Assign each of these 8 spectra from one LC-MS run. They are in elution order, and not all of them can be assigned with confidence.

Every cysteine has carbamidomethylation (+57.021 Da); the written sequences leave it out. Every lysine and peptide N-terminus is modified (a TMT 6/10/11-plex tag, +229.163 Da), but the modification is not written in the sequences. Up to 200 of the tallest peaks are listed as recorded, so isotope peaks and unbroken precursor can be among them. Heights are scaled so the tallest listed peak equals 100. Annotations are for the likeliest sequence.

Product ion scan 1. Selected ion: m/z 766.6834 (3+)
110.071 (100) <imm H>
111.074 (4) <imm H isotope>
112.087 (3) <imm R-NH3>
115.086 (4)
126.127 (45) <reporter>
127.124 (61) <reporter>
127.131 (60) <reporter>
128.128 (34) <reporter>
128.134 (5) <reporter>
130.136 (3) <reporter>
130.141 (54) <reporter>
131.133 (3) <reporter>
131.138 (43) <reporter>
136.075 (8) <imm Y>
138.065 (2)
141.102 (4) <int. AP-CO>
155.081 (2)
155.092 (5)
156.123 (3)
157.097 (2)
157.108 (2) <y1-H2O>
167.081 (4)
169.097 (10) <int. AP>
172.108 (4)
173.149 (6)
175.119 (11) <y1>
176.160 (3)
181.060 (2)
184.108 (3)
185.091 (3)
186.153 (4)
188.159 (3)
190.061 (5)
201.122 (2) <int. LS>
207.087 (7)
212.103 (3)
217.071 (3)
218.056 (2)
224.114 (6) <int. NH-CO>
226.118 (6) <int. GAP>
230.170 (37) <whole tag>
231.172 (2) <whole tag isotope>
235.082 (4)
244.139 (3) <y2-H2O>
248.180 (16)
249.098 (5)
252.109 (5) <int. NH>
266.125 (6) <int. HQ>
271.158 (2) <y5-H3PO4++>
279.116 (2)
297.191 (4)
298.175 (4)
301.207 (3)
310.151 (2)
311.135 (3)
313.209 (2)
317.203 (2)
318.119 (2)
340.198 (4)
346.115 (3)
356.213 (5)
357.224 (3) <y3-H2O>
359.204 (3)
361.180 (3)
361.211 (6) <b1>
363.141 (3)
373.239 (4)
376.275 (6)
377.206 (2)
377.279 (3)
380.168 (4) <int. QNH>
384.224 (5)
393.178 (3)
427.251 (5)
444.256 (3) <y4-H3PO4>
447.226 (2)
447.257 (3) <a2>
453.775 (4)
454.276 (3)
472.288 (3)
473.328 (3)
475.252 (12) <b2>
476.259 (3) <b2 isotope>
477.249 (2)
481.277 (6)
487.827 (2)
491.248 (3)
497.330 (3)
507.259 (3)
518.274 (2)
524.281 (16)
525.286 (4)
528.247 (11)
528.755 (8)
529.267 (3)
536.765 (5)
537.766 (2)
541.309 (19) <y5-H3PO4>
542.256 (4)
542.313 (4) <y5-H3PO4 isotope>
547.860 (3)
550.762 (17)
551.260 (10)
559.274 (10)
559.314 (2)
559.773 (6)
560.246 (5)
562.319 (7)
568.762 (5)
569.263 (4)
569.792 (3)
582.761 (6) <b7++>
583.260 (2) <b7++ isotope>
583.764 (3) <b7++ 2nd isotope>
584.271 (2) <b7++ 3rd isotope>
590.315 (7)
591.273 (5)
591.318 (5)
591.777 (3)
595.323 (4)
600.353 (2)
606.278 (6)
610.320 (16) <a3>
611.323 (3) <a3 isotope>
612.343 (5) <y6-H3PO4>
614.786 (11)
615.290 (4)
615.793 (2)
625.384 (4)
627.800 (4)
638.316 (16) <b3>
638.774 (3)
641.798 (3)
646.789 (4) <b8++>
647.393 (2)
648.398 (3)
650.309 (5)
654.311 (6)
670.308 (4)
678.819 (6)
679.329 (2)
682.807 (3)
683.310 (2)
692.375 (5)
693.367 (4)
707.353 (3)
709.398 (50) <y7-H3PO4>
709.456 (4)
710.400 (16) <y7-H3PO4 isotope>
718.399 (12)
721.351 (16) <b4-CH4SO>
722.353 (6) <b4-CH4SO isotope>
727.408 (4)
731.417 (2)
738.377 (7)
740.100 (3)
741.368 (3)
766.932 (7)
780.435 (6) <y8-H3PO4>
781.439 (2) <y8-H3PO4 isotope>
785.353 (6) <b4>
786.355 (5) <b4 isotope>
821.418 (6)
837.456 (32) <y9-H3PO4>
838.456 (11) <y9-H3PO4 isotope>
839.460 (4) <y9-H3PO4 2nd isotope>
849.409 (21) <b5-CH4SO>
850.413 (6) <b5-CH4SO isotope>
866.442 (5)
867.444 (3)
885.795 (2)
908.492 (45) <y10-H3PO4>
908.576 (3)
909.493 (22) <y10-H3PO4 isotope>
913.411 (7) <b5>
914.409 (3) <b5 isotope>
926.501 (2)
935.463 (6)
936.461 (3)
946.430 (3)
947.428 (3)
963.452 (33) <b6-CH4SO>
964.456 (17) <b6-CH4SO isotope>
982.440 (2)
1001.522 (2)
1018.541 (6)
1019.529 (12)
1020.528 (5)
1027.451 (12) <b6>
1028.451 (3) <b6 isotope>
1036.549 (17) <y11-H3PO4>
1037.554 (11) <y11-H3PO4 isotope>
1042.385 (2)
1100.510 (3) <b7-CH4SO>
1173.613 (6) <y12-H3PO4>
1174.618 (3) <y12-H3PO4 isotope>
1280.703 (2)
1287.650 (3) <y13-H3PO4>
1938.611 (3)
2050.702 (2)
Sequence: MNYM[Oxidation]QNHQAGAPAPS[Phospho]LSR [60%]; else MNYM[Oxidation]QNHQAGAPAPSLS[Phospho]R [35%]
These differ only in where the modification sits.

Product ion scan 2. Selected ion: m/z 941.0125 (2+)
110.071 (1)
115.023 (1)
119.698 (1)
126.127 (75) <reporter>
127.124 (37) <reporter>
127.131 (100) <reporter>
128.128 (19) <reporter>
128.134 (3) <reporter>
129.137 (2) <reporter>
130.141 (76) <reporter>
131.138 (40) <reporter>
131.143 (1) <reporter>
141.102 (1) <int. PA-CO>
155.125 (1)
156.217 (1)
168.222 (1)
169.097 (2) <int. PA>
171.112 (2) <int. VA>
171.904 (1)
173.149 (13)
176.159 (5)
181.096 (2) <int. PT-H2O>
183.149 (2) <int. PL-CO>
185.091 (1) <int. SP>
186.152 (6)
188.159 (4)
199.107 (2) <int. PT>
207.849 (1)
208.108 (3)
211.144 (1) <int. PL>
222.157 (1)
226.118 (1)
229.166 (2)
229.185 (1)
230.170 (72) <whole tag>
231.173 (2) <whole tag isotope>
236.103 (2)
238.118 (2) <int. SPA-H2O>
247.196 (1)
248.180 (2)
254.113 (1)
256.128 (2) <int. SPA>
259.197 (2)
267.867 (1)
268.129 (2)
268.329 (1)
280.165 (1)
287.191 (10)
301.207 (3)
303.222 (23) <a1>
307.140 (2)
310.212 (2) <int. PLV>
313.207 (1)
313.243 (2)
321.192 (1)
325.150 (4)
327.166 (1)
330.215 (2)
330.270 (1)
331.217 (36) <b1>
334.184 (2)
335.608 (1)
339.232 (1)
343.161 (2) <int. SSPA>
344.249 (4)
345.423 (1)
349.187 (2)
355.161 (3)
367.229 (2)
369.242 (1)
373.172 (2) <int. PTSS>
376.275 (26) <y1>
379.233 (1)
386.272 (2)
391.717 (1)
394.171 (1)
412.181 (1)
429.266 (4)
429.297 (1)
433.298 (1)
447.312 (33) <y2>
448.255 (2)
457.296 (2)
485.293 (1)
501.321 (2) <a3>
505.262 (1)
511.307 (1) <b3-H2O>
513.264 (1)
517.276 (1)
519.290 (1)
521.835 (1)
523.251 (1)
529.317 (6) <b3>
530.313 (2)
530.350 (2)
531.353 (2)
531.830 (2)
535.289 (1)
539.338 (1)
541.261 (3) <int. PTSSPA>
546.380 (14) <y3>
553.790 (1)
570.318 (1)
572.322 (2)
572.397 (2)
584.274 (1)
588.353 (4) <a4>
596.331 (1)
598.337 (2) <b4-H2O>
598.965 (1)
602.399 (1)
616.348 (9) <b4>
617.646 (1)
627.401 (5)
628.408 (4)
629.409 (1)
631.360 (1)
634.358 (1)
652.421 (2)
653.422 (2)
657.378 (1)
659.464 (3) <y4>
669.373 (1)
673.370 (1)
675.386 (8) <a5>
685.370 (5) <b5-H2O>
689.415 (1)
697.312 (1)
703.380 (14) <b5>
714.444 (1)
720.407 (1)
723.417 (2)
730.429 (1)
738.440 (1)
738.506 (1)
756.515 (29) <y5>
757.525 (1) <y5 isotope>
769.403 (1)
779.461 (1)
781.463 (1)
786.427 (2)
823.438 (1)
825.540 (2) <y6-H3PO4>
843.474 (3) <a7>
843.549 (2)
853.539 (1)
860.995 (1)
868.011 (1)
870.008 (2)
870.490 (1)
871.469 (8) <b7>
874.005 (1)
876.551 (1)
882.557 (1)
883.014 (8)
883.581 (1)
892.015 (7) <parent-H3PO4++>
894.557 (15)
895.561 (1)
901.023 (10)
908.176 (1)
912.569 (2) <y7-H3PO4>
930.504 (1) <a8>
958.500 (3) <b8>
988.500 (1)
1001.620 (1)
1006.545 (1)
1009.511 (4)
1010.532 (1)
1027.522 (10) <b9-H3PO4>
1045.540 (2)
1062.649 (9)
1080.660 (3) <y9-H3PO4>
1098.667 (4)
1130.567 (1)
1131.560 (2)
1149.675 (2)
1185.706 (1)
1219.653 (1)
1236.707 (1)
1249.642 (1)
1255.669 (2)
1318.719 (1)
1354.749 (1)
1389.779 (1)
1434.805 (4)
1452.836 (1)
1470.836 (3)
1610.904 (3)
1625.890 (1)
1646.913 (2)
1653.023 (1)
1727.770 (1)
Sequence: TPTSSPASS[Phospho]PLVAK [90%]; else TPTSSPAS[Phospho]SPLVAK [10%]
These differ only in where the modification sits.

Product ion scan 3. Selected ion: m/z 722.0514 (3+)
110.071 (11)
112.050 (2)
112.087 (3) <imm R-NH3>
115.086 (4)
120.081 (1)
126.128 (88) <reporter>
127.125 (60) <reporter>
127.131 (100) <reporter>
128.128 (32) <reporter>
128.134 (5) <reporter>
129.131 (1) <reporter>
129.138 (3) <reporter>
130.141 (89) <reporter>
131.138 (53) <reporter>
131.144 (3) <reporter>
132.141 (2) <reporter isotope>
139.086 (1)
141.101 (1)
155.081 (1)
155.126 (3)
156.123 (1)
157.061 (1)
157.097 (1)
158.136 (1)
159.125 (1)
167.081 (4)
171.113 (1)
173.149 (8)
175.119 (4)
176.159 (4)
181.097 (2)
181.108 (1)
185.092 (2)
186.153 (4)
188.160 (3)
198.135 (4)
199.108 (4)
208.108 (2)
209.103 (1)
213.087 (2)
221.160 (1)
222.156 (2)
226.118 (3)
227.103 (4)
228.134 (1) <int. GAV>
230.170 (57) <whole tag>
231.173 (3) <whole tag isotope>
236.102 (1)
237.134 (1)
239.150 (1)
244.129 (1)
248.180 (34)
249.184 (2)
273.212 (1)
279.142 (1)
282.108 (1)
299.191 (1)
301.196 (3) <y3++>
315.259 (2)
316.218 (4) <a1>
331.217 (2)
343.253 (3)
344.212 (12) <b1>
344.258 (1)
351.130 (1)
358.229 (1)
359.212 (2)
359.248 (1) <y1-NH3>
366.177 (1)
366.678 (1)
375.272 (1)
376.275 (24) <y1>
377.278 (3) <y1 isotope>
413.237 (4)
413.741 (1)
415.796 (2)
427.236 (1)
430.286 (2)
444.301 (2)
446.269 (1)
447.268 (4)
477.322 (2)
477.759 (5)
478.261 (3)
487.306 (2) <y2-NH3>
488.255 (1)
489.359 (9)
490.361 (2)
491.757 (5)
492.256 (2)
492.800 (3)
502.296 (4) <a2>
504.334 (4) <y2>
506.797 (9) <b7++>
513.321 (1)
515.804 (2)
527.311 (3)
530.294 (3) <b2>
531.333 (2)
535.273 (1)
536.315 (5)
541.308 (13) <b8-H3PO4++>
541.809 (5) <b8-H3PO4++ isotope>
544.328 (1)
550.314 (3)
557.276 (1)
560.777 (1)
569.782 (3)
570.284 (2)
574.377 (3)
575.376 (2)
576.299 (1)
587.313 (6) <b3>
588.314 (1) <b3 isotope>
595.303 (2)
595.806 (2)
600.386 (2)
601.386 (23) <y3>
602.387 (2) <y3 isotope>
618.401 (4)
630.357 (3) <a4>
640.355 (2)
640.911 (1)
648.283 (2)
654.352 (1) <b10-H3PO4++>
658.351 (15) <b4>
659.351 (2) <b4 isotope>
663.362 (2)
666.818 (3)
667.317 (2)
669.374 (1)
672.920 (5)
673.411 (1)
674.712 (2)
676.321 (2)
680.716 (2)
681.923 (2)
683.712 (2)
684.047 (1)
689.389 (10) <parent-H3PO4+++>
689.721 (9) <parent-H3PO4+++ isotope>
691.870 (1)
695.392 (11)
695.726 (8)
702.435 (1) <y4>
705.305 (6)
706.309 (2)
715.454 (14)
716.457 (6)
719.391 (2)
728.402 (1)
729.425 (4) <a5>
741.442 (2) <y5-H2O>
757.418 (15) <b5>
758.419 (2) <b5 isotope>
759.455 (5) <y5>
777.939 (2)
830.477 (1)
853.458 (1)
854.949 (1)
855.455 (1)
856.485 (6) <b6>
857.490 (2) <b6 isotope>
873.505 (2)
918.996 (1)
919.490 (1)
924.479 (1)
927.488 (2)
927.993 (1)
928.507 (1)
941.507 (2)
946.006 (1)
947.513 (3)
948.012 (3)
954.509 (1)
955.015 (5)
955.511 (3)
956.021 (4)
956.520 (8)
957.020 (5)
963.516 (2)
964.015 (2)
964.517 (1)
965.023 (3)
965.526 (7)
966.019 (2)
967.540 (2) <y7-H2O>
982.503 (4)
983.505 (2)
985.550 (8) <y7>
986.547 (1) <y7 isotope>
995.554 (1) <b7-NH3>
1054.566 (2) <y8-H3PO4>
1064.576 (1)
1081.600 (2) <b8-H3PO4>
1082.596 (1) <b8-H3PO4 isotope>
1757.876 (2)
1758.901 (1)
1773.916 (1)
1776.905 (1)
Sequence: NWGAVVRS[Phospho]PEGTPQK [98%]

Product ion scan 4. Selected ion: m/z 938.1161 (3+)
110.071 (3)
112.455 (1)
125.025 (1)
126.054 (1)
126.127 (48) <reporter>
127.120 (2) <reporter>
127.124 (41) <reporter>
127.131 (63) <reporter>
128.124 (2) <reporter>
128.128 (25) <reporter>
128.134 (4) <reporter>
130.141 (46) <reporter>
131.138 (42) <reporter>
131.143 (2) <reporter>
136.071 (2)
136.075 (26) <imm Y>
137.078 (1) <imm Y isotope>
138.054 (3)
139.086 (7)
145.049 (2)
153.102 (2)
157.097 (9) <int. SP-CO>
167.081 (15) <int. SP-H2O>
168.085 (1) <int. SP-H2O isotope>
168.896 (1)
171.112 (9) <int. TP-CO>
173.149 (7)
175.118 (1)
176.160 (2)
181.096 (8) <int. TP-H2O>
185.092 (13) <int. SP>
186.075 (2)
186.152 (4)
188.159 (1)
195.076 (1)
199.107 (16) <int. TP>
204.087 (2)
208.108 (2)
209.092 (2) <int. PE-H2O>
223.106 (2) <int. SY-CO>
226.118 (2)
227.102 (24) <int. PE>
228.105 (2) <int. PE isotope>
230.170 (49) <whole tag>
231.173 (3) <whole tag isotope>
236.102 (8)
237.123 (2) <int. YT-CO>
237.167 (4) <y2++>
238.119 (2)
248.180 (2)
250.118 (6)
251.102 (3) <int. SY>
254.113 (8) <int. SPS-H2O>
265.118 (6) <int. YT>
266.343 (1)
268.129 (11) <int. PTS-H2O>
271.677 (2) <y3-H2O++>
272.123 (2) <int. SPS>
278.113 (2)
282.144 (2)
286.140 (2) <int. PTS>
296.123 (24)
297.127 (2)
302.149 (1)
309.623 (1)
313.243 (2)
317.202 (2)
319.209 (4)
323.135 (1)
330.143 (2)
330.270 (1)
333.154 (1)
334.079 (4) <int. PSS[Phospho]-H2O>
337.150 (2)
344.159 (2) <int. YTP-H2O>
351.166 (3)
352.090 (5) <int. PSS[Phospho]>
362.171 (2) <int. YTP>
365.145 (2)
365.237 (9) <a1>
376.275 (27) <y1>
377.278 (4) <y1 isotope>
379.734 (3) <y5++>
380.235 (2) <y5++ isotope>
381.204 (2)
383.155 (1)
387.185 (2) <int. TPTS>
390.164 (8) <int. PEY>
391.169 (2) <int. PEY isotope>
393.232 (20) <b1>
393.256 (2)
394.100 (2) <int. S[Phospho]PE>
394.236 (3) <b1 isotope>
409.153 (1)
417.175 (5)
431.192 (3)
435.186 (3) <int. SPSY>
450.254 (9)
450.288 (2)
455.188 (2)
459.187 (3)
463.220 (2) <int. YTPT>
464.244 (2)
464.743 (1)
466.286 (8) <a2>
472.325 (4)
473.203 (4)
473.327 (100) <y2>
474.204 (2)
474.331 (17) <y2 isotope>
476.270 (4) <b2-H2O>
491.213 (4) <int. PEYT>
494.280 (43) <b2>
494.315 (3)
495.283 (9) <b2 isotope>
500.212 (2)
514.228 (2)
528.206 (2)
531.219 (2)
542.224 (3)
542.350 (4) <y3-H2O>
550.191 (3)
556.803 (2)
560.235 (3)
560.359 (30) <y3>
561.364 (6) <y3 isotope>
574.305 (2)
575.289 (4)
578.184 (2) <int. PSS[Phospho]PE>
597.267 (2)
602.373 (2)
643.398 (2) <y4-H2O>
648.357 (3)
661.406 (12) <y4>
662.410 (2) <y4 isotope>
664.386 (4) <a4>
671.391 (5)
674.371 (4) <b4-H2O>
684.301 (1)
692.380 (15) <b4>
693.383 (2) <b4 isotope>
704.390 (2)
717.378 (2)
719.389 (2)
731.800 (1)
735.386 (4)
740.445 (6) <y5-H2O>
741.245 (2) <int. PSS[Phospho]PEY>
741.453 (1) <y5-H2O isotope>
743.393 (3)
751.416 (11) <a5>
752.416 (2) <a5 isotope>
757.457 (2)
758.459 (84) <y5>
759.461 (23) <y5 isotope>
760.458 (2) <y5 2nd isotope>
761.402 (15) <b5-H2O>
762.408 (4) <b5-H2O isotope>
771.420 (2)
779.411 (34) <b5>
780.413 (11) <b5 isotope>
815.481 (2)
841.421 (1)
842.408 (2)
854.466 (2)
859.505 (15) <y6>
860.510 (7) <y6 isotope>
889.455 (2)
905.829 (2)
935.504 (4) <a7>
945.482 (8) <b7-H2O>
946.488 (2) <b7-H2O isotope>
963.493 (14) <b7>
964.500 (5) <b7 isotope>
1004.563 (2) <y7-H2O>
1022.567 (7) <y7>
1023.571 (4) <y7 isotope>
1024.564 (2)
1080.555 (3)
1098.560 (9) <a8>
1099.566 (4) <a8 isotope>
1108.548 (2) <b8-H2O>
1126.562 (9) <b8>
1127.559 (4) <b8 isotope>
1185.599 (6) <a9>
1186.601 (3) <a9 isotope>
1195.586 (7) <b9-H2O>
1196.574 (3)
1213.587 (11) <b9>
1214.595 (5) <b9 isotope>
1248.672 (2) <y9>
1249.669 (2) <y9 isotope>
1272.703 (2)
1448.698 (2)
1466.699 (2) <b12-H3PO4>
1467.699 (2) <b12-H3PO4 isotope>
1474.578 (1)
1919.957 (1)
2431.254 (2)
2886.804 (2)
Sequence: YTPTSPSYSPSS[Phospho]PEYTPTSPK [75%]; else YTPTSPSYSPS[Phospho]SPEYTPTSPK [20%]; else YTPTSPSYS[Phospho]PSSPEYTPTSPK [5%]
These differ only in where the modification sits.

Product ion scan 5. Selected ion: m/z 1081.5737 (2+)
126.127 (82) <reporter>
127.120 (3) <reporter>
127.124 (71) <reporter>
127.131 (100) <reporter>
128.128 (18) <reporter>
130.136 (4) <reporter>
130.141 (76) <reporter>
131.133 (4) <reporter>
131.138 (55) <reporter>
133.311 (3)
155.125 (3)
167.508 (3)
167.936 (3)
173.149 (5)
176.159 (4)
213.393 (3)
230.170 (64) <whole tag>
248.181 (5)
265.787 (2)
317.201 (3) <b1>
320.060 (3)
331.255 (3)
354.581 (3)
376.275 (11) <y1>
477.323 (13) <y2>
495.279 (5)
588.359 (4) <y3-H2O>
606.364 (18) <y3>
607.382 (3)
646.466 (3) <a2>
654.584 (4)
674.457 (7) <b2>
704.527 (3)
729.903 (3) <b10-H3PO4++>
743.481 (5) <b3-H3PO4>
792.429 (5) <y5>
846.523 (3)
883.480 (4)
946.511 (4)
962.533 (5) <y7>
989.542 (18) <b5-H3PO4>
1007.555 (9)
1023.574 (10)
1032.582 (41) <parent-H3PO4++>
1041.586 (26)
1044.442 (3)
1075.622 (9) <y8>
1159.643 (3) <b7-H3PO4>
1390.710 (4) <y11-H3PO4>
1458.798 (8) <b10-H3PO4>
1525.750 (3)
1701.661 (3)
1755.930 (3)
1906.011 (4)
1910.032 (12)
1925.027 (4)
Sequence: SKS[Phospho]MDLGIADETK [99%]

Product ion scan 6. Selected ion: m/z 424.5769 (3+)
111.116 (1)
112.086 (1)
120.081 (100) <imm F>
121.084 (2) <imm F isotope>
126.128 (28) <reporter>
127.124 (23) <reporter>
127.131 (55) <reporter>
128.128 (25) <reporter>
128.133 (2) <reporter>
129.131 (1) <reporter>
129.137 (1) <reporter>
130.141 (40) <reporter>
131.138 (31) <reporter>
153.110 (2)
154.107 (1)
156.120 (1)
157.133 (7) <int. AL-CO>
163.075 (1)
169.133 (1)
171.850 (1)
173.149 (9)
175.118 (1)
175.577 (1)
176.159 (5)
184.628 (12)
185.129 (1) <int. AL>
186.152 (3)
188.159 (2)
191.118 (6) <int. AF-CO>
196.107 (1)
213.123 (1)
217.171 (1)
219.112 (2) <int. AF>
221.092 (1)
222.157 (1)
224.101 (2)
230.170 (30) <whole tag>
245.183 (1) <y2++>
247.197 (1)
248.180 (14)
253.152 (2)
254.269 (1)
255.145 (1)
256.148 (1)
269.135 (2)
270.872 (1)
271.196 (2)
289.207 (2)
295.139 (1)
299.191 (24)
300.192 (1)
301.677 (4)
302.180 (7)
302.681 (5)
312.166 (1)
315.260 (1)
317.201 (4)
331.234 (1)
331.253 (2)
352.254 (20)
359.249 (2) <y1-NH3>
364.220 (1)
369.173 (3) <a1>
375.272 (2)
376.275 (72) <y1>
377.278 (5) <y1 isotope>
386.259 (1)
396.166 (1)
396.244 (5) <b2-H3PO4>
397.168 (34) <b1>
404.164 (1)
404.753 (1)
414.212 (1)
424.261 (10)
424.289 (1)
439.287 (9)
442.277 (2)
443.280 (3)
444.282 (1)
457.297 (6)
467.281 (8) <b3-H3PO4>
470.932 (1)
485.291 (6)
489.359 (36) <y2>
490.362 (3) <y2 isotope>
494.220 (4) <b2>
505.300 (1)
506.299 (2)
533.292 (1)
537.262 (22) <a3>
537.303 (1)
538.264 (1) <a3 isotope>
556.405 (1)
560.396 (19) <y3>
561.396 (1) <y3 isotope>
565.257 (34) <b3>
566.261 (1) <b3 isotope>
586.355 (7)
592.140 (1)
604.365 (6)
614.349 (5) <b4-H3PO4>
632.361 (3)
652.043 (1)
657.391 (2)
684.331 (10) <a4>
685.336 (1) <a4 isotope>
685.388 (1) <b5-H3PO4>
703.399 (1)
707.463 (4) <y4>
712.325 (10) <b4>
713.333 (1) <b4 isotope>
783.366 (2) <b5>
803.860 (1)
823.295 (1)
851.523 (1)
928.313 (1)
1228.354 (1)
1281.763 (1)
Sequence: S[Phospho]PAFALK [99%]

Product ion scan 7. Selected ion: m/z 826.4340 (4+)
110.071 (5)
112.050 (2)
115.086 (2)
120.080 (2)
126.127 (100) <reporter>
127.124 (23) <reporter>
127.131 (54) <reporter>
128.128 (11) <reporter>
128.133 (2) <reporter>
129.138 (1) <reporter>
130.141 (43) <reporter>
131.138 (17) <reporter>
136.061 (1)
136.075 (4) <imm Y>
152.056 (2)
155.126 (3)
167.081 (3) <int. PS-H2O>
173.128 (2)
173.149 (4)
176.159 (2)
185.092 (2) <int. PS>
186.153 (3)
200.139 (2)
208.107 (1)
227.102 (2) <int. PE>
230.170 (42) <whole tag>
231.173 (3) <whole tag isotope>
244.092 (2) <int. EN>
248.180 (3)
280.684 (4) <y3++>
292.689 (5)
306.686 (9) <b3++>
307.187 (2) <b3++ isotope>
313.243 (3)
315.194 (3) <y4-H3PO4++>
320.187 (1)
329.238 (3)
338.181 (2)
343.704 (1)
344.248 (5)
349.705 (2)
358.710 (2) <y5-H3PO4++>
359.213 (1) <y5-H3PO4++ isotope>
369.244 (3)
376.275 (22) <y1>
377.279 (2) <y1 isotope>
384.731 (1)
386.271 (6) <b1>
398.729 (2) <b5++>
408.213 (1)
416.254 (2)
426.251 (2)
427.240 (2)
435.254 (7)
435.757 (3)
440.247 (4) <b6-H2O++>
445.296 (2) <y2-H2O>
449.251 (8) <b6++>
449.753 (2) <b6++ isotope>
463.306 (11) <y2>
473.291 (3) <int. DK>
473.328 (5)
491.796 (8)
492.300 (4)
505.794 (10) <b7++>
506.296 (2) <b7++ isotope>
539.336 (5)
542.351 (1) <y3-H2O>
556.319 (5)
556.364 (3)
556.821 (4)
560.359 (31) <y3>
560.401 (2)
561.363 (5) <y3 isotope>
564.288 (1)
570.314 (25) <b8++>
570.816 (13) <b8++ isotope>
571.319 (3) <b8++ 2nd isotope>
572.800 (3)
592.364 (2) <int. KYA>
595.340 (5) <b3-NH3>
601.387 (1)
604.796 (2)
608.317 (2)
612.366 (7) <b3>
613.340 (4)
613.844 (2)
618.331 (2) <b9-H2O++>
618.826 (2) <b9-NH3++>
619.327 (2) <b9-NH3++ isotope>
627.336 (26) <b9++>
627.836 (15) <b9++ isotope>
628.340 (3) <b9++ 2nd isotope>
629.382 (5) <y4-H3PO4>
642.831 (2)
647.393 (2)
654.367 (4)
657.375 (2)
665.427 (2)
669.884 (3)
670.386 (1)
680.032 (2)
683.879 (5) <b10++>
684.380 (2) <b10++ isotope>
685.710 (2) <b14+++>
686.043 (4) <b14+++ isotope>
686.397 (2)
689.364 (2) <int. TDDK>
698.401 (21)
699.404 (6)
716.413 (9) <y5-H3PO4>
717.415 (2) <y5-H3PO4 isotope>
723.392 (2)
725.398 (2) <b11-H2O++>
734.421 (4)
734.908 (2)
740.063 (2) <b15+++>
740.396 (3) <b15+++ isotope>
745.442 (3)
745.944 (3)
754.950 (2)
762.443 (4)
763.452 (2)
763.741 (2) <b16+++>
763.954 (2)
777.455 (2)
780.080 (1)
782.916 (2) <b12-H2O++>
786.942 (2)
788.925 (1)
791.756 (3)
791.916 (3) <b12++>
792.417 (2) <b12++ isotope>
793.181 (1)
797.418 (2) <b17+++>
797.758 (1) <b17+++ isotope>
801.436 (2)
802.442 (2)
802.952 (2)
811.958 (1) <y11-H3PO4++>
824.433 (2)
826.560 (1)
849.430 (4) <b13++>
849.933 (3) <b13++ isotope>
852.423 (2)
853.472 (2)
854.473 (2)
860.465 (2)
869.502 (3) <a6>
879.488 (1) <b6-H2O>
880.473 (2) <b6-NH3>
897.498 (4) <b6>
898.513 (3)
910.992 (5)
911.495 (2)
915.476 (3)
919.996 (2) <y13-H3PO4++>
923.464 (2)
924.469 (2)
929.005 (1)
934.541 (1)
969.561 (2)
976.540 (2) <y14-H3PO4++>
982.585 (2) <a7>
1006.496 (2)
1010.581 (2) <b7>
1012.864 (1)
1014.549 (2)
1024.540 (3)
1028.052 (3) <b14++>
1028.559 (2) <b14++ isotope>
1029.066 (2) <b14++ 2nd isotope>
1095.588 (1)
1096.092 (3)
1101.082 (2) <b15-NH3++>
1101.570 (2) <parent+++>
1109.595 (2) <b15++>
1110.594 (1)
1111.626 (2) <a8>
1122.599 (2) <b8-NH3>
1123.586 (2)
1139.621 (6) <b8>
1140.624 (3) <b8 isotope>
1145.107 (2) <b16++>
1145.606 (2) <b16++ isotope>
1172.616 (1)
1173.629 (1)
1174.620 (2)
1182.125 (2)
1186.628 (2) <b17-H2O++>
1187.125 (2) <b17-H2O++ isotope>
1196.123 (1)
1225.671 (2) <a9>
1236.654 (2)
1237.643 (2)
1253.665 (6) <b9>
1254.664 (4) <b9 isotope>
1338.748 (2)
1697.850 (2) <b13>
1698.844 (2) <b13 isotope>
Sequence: RPEPSTLENITDDKYATVSS[Phospho]PSK [65%]; else RPEPSTLENITDDKYAT[Phospho]VSSPSK [20%]; else RPEPSTLENITDDKYATVS[Phospho]SPSK [10%]
These differ only in where the modification sits.

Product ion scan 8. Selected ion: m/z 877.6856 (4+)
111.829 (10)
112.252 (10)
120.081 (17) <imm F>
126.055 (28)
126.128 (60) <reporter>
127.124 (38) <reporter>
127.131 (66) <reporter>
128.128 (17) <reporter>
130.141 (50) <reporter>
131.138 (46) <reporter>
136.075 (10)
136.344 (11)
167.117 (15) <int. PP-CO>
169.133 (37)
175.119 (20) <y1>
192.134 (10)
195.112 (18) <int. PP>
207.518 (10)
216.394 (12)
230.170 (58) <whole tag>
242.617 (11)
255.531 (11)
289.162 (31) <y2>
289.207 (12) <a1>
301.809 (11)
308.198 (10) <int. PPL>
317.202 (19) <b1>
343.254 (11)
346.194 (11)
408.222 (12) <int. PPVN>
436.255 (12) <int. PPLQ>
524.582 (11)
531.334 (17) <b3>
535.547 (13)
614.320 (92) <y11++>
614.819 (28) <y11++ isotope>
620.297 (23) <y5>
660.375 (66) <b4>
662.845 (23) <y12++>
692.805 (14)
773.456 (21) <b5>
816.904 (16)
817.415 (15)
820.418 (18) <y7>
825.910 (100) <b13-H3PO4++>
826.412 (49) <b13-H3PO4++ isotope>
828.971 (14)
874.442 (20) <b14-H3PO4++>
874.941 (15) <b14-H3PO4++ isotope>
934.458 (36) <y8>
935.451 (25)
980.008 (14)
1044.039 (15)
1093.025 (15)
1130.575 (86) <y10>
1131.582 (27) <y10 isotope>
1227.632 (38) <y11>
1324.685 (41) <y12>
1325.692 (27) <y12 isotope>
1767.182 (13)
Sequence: SLTEIS[Phospho]TDFDRSSPPLQPPPVNSLTTENR [40%]; else SLTEISTDFDRSS[Phospho]PPLQPPPVNSLTTENR [30%]; else SLTEIST[Phospho]DFDRSSPPLQPPPVNSLTTENR [20%]; else SLTEISTDFDRS[Phospho]SPPLQPPPVNSLTTENR [5%]
These differ only in where the modification sits.

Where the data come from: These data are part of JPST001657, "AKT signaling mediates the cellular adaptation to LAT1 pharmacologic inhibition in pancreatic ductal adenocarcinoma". Material from Homo sapiens was analysed. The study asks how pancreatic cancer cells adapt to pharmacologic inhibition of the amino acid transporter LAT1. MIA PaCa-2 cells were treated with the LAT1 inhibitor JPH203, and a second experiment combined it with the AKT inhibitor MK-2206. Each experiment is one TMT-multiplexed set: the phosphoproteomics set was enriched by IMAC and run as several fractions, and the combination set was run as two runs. Peptides were produced with trypsin as the protease. Analysis was carried out on Q Exactive.